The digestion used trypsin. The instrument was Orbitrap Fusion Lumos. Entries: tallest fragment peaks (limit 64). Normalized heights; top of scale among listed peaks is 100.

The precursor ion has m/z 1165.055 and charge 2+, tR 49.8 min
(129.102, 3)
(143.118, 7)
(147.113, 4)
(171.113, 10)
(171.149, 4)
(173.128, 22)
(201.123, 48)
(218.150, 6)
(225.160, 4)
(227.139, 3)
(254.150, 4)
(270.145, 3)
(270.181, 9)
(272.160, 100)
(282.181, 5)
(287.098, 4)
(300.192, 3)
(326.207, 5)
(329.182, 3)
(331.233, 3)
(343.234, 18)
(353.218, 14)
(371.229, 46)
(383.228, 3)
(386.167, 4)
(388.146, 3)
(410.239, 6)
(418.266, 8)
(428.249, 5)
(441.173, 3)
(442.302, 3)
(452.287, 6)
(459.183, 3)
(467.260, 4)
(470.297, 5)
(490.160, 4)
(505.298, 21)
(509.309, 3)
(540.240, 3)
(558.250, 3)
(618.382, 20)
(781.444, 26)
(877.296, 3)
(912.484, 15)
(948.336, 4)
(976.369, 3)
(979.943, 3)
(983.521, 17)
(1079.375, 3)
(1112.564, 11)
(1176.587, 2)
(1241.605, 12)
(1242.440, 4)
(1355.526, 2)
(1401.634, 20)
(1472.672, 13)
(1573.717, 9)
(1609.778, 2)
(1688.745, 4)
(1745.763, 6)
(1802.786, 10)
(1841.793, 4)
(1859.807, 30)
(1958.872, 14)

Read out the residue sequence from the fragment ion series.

The neutral mass is 2328.095 Da for the 2+ precursor at m/z 1165.055.

y series read C-terminus first; origin at water plus a proton (19.018):
y1 147.113: +128.095 = K
y2 218.150: +71.037 = A
y3 331.233: +113.083 = L/I
y4 418.266: +87.033 = S
y5 505.298: +87.032 = S
y6 618.382: +113.084 = L/I
y7 781.444: +163.062 = Y
y8 912.484: +131.040 = M
y9 983.521: +71.037 = A
y10 1112.564: +129.043 = E
y11 1241.605: +129.041 = E
y12 1401.634: +160.029 = C(+57.02)
y13 1472.672: +71.038 = A
y14 1573.717: +101.045 = T
y15 1688.745: +115.028 = D
y16 1745.763: +57.018 = G
y17 1802.786: +57.023 = G
y18 1859.807: +57.021 = G
y19 1958.872: +99.065 = V
From the final y ion to the whole peptide (MH+): 370.23 = an open gap

b series, N-terminal end first, starting from the mass of a proton (1.007):
b2 201.123: +200.116 = a gap (could be L/I + S, or T + V, in either order)
b3 272.160: +71.037 = A
b4 371.229: +99.069 = V
b5 470.297: +99.068 = V

Reading, N- to C-terminus: [200.116]AVVGGGDTAC[+57.0215]EEAMYLSSLAK (unresolved stretches are given as masses). Mass does not tell L from I, so L stands for either.

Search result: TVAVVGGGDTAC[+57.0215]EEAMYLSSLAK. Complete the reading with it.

200.116 Da is TV, whose residues add up to 200.116.
Peptide mass: 2328.098 Da (calculated).

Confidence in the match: 99%
Fragment matches:
272.16,b3
201.12,b2
371.23,b4
1859.81,y18
781.44,y7
173.13,a2
505.30,y5
618.38,y6
1401.63,y12
343.23,a4
983.52,y9
912.48,y8
353.22,b4-H2O
1958.87,y19
1472.67,y13
1241.61,y11
1112.56,y10
171.11,int(VA)
1802.79,y17
270.18,int(VAV)
1573.72,y14
418.27,y4
143.12,int(VA-CO)
218.15,y2
452.29,b5-H2O
1745.76,y16
470.30,b5
1688.75,y15
287.10,int(GGGD)
147.11,y1
254.15,b3-H2O
1841.79,y18-H2O
490.16,int(AC[+57.0215]EE)
331.23,y3
509.31,b6-H2O
442.30,a5
129.10,y1-H2O
979.94,y19^2